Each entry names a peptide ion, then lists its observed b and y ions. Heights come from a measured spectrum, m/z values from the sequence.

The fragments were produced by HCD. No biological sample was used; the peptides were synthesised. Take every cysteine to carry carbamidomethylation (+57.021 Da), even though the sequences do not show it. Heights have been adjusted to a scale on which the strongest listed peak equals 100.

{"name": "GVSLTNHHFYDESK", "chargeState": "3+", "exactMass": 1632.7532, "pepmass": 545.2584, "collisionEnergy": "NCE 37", "mz": [147.113, 157.097, 234.145, 244.129, 363.187, 463.206, 478.214, 531.736, 588.757, 636.294, 641.278, 788.346, 846.422, 925.405, 1062.464, 1176.507], "intensity": [70, 19, 100, 13, 20, 14, 28, 16, 25, 7, 40, 53, 6, 67, 18, 6], "annotation": ["y1", "b2", "y2", "b3", "y3", "y7++", "y4", "y8++", "y9++", "b11++", "y5", "y6", "b8", "y7", "y8", "y9"]}

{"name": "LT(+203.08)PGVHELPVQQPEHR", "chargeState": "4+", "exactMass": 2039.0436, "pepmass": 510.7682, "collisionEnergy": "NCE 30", "mz": [175.119, 269.640, 312.178, 397.699, 441.220, 495.759, 538.273, 541.618, 552.301, 616.823, 666.332, 685.352, 763.397, 794.390, 811.924, 893.459, 990.512, 1103.596, 1232.638], "intensity": [8, 18, 15, 3, 4, 19, 89, 79, 3, 7, 28, 12, 2, 24, 100, 3, 29, 3, 3], "annotation": ["y1", "y4++", "y2", "y6++", "y3", "y8++", "y4", "y14+++", "y9++", "y10++", "y5", "y11++", "y13++", "y6", "y14++", "y7", "y8", "y9", "y10"]}

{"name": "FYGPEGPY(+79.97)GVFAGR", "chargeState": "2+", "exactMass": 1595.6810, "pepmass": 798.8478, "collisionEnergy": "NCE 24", "mz": [232.140, 303.178, 311.139, 368.160, 450.246, 473.713, 502.223, 566.745, 594.256, 615.271, 643.782, 651.277, 725.314, 946.418, 1003.440, 1147.450, 1229.535, 1286.557, 1294.518], "intensity": [4, 2, 4, 3, 6, 4, 4, 1, 10, 48, 100, 5, 14, 15, 30, 3, 3, 10, 1], "annotation": ["y2", "y3", "b2", "b3", "y4", "y8++", "y9++", "y10++", "b5", "y11++", "y12++", "b6", "y13++", "y8", "y9", "b10", "y11", "y12", "b11"]}

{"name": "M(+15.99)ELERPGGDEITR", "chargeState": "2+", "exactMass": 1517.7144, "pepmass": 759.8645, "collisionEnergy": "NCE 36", "mz": [175.119, 277.085, 389.251, 390.169, 422.712, 500.762, 518.293, 565.283, 621.826, 675.313, 686.347, 690.342, 747.363, 844.416, 1001.436, 1130.478, 1243.562], "intensity": [47, 10, 24, 10, 6, 42, 66, 2, 48, 8, 13, 2, 6, 100, 11, 7, 2], "annotation": ["y1", "b2", "y3", "b3", "y8++", "y9++", "y4", "y10++", "y11++", "b5", "y12++", "y6", "y7", "y8", "b9", "b10", "b11"]}

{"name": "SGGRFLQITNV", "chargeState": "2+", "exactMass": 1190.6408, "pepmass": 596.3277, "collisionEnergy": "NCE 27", "mz": [118.086, 232.129, 333.177, 358.183, 373.701, 430.243, 446.261, 480.767, 505.252, 537.788, 574.320, 618.336, 746.394, 859.478, 960.526, 1074.569], "intensity": [14, 72, 46, 2, 29, 36, 11, 38, 6, 19, 8, 30, 93, 100, 82, 11], "annotation": ["y1", "y2", "y3", "b4", "b7++", "b8++", "y4", "b9++", "b5", "b10++", "y5", "b6", "b7", "b8", "b9", "b10"]}

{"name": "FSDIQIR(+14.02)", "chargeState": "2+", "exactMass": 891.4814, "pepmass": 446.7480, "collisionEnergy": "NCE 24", "mz": [189.135, 235.108, 302.219, 350.135, 430.277, 463.219, 543.361, 591.277, 658.388, 745.420], "intensity": [8, 33, 11, 17, 33, 2, 31, 1, 100, 90], "annotation": ["y1", "b2", "y2", "b3", "y3", "b4", "y4", "b5", "y5", "y6"]}

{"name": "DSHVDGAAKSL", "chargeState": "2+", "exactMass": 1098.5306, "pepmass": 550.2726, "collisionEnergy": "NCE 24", "mz": [110.071, 132.102, 219.134, 340.125, 347.229, 418.266, 439.194, 441.209, 449.243, 484.725, 492.759, 546.325, 554.221, 611.242, 661.352, 682.279, 753.316, 760.420, 881.411], "intensity": [4, 5, 55, 48, 16, 7, 47, 34, 100, 89, 51, 21, 27, 4, 56, 22, 65, 35, 47], "annotation": ["imm(H)", "y1", "y2", "b3", "y3", "y4", "b4", "b9++", "y9++", "b10++", "y10++", "y6", "b5", "b6", "y7", "b7", "b8", "y8", "b9"]}

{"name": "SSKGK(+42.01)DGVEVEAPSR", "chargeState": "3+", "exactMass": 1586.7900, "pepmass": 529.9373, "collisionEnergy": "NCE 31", "mz": [175.071, 175.119, 180.106, 215.624, 262.151, 303.166, 323.164, 329.680, 351.674, 359.204, 401.209, 430.241, 465.730, 515.264, 530.293, 559.283, 615.304, 645.320, 658.352, 702.342, 707.370, 787.394, 801.410, 930.453, 1029.521], "intensity": [2, 5, 12, 2, 4, 1, 3, 5, 9, 49, 6, 69, 14, 3, 13, 100, 3, 15, 57, 27, 2, 54, 26, 34, 4], "annotation": ["b2", "y1", "y3++", "y4++", "y2", "b3", "b6++", "y6++", "b7++", "y3", "b8++", "y4", "b9++", "b10++", "b5", "y5", "b12++", "b6", "y6", "b7", "y13++", "y7", "b8", "b9", "b10"]}

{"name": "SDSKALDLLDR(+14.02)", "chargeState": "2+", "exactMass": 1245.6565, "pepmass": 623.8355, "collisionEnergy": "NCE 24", "mz": [189.135, 203.066, 304.162, 417.246, 418.193, 479.290, 489.230, 522.806, 530.330, 580.320, 602.314, 645.357, 717.341, 758.441, 829.478, 943.509, 957.573, 1044.605, 1058.536], "intensity": [14, 1, 3, 4, 4, 9, 11, 100, 16, 4, 11, 20, 12, 26, 40, 3, 1, 1, 9], "annotation": ["y1", "b2", "y2", "y3", "b4", "y8++", "b5", "y9++", "y4", "y10++", "b6", "y5", "b7", "y6", "y7", "b9", "y8", "y9", "b10"]}

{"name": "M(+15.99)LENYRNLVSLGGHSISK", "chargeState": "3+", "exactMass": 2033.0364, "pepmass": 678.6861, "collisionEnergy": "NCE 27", "mz": [147.113, 234.145, 261.127, 286.164, 343.185, 347.229, 390.169, 399.727, 412.192, 434.261, 443.243, 469.213, 492.777, 504.212, 525.755, 571.320, 575.290, 606.341, 618.806, 628.341, 675.348, 684.391, 685.363, 703.858, 765.923, 798.447, 800.899, 822.944, 823.377, 844.415, 885.479, 887.466, 900.957, 937.420, 944.008, 984.547, 1050.504, 1149.572, 1236.604, 1349.688], "intensity": [8, 8, 14, 2, 4, 2, 10, 7, 1, 6, 18, 27, 5, 2, 63, 4, 18, 1, 17, 10, 2, 4, 61, 2, 6, 19, 4, 23, 1, 5, 100, 54, 3, 13, 10, 17, 19, 10, 7, 2], "annotation": ["y1", "y2", "b2", "y5++", "y7++", "y3", "b3", "y8++", "b6++", "y4", "y9++", "b7++", "y10++", "b4", "b8++", "y5", "b9++", "y12++", "b10++", "y6", "b11++", "y13++", "y7", "b12++", "y14++", "y8", "b14++", "y15++", "b6", "b15++", "y9", "y16++", "b16++", "b7", "y17++", "y10", "b8", "b9", "b10", "b11"]}

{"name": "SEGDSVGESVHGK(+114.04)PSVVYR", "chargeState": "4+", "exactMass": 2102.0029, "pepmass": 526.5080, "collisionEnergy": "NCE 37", "mz": [175.119, 217.082, 274.103, 338.182, 360.706, 389.130, 437.251, 476.162, 536.319, 578.815, 623.351, 628.349, 671.865, 720.404, 736.386, 764.897, 814.431, 857.947, 962.542, 1019.563, 1156.622], "intensity": [27, 53, 16, 16, 6, 3, 50, 5, 19, 63, 20, 11, 19, 100, 12, 91, 9, 4, 14, 75, 24], "annotation": ["y1", "b2", "b3", "y2", "y6++", "b4", "y3", "b5", "y4", "y9++", "y5", "y10++", "y11++", "y6", "y12++", "y13++", "y14++", "y15++", "y7", "y8", "y9"]}